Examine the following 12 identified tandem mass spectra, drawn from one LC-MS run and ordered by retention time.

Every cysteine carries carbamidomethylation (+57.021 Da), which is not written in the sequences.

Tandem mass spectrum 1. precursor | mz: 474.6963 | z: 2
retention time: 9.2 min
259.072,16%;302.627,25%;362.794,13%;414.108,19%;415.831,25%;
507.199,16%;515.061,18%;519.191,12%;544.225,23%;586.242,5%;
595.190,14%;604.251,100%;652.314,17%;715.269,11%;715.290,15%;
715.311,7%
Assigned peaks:
  604.251 y5
  302.627 y5++
  507.199 y4
  715.290 y6-NH3
  586.242 y5-H2O
Candidate: TDQPCGDR
P(correct): 90%
Species: Caulobacter vibrioides

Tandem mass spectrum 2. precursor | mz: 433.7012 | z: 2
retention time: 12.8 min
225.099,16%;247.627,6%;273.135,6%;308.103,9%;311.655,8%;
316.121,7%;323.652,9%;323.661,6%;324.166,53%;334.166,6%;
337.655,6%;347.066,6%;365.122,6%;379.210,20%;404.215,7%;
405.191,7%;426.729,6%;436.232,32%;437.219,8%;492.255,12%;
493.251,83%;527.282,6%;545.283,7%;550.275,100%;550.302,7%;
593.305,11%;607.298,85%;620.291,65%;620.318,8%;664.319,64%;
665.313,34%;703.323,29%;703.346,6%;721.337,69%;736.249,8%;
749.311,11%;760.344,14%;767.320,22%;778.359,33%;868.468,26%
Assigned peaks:
  620.291 y6
  703.323 y7-CH4SO
  767.320 y7
  749.311 y7-H2O
  404.215 y4
Candidate: VM[Oxidation]SEADAK
P(correct): 85%
Species: Caulobacter vibrioides

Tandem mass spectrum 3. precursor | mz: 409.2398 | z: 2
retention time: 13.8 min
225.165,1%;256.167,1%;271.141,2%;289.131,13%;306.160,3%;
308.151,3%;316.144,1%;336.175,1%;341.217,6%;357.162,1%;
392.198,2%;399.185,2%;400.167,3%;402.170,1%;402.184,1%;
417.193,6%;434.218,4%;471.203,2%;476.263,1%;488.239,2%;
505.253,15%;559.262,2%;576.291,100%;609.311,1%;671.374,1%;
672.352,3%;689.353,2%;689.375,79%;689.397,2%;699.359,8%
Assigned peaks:
  576.291 y5
  689.375 y6
  505.253 y4
  289.131 y2-NH3
  417.193 y3-NH3
  434.218 y3
  306.160 y2
  672.352 y6-NH3
  271.141 int. AAQ
  559.262 y5-NH3
  256.167 int. LAA
Candidate: KLAAQMR
P(correct): 99%
Species: Caulobacter vibrioides

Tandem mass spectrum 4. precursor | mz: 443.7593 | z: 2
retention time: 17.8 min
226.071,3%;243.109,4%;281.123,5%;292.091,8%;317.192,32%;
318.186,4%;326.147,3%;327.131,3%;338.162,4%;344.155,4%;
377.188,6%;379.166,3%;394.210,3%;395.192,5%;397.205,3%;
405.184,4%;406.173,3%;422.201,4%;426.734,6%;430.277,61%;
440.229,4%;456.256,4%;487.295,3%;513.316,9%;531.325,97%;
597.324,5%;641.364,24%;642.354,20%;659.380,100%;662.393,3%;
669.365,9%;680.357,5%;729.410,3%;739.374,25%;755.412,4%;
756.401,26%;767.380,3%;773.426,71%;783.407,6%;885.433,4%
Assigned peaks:
  659.380 y6
  531.325 y5
  773.426 y7
  430.277 y4
  317.192 y3
  756.401 y7-NH3
  641.364 b6
  642.354 y6-NH3
  513.316 y5-H2O
  755.412 y7-H2O
  344.155 int. NQT
  243.109 int. NQ
  326.147 int. NQT-H2O
Candidate: INQTLAAR
P(correct): 99%
Species: Caulobacter vibrioides

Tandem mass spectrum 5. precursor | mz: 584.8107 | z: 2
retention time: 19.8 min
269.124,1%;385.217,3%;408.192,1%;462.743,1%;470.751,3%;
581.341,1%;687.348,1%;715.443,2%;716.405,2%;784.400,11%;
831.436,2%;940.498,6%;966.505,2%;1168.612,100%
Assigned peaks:
  1168.612 precursor
  784.400 y6
  940.498 y7
  385.217 b3
  470.751 y7++
  831.436 b7
  581.341 b5
  408.192 y3-NH3
  687.348 y5
Candidate: VERPVYSYR
P(correct): 99%
Species: Caulobacter vibrioides

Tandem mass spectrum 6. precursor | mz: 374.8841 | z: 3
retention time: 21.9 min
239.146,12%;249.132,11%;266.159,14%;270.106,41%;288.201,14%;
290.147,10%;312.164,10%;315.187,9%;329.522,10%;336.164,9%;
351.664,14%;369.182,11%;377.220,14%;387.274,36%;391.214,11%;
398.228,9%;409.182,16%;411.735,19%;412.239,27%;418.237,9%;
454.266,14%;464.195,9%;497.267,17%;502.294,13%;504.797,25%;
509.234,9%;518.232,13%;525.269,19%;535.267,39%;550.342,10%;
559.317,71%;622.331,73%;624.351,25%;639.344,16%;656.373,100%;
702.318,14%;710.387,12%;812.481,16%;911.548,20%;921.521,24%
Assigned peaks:
  656.373 y6
  622.331 int. PVRPGD
  559.317 y5
  270.106 int. PGD
  387.274 y3
  504.797 y9++
  911.548 y8
  639.344 y6-NH3
  812.481 y7
  288.201 y2
  502.294 y4
  398.228 y7-NH3++
Candidate: NPVRPGDVIR
P(correct): 99%
Species: Caulobacter vibrioides

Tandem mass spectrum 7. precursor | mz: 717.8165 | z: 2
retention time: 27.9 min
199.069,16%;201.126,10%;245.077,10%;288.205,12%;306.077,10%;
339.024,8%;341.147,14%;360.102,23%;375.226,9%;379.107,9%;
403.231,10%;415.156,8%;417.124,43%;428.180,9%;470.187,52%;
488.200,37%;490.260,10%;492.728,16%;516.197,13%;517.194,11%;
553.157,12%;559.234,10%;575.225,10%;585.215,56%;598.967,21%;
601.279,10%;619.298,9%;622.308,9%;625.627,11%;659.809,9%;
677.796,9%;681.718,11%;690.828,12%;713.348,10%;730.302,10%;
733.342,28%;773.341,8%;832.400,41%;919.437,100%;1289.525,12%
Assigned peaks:
  488.200 b8++
  245.077 b2
  403.231 y3
Candidate: EDRLCDADGVER
P(correct): 90%
Species: Caulobacter vibrioides

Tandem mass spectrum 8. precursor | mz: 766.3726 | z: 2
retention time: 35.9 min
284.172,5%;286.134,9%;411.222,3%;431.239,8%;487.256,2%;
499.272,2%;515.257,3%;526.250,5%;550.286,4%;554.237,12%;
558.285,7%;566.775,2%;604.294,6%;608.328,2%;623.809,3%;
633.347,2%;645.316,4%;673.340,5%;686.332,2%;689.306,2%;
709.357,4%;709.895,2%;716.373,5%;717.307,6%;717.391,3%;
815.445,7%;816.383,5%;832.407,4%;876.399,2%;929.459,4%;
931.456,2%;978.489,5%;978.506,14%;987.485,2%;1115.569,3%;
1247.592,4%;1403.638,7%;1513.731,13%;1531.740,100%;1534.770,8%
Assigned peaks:
  1531.740 precursor
  978.506 y8
  554.237 b5
  431.239 y3
  558.285 y9++
  815.445 y7
  717.307 b6
  284.172 y2
  673.340 y11++
  816.383 b7
  716.373 y6
  929.459 b8
  1115.569 y9
  623.809 y10++
  689.306 a6
Candidate: DAVMHYVLGDFHK
P(correct): 99%
Species: Caulobacter vibrioides

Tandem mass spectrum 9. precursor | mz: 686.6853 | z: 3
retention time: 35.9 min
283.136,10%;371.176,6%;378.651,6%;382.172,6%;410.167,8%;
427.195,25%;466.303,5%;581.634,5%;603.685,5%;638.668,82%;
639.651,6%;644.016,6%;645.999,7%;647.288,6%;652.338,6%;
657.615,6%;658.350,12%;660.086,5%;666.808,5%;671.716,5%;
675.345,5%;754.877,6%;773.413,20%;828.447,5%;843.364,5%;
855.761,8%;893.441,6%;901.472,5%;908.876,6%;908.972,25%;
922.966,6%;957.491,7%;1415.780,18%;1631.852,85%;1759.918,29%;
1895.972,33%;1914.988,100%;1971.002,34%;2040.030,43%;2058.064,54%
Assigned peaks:
  1631.852 y14
  638.668 y17+++
  1971.002 y18
  1895.972 y17-H2O
  1759.918 y15
  427.195 b5
  908.972 y16++
  1415.780 y12
  410.167 b5-NH3
  957.491 y17++
Candidate: SGPGQSEVMNIIGDVKDRR
P(correct): 90%
Species: Caulobacter vibrioides

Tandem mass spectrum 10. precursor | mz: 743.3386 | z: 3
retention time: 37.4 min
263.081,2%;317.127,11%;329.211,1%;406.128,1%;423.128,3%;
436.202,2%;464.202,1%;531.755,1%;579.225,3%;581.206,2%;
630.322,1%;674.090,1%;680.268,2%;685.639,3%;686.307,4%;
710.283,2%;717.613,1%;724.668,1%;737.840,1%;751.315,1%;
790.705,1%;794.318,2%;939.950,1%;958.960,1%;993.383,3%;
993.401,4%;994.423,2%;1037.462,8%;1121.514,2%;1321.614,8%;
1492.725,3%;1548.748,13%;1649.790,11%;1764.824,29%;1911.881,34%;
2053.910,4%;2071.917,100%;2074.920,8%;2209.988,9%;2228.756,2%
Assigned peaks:
  2071.917 y19
  1911.881 y18
  1764.824 y17
  1548.748 y15
  317.127 b3
  1649.790 y16
  1321.614 y12
  993.401 y9
  2053.910 y19-H2O
  579.225 b5
  680.268 b6
  1121.514 y10
  794.318 b8
  436.202 a4
  710.283 y6
  994.423 b10
  464.202 b4
  737.840 y14-NH3++
Candidate: GVCFDTGGISIKPADGMEDMK
P(correct): 99%
Species: Caulobacter vibrioides

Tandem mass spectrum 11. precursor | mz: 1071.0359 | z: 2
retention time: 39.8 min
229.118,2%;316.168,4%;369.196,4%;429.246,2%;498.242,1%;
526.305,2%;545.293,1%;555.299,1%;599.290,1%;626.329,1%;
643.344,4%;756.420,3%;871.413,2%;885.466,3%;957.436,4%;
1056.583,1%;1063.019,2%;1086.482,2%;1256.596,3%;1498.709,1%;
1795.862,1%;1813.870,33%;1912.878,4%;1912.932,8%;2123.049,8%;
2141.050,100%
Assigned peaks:
  2141.050 precursor
  1813.870 y17
  1912.932 y18
  316.168 int. PFA
  957.436 y9
  643.344 b6
  369.196 y3
  756.420 b7
  1256.596 y12
  885.466 b8
  429.246 int. PFAI
  229.118 b2
  1086.482 y10
  498.242 y4
  1498.709 y14
  1795.862 y17-H2O
  599.290 y5
Candidate: EVVPFAIEGIESGDVTEGHR
P(correct): 99%
Species: Caulobacter vibrioides

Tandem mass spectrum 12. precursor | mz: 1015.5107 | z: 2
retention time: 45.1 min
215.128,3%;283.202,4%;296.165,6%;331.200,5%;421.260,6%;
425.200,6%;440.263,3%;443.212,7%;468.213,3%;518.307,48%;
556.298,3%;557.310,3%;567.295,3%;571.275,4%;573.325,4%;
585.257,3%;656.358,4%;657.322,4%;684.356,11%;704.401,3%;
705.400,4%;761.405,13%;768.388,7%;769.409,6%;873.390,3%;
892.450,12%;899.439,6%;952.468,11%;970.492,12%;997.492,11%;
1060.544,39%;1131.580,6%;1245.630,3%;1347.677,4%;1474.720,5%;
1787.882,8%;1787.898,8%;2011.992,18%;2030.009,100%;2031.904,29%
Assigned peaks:
  2030.009 precursor
  518.307 y4
  1060.544 y9
  761.405 y6
  970.492 b9
  892.450 y7
  684.356 b6
  952.468 b9-H2O
  1787.898 y16
  443.212 b4
  768.388 b7-NH3
  425.200 b4-H2O
  1131.580 y10
  899.439 b8
  296.165 b3-H2O
  421.260 y3
  1474.720 y13
  656.358 a6
  704.401 y5
  1245.630 y11
  556.298 b5
Candidate: ELAELQTNAPAMGWPFVR
P(correct): 99%
Species: Caulobacter vibrioides

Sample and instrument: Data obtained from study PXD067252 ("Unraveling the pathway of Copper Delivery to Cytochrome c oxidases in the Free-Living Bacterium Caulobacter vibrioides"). This one is from Caulobacter vibrioides NA1000. The study examines how Caulobacter vibrioides delivers copper to its aa3-type and cbb3-type cytochrome c oxidases, including the roles of the FixI ATPase, the PccA chaperone, CtaG and the outer membrane receptor TccA. Label-free proteomics compared whole-cell proteomes of wild type and Cu-trafficking or oxidase mutants, and of cells grown aerobically or microaerobically in PYE medium. Sample details: strain: NA1000; material: whole cells. Digestion was done with trypsin. Data were collected on timsTOF Pro.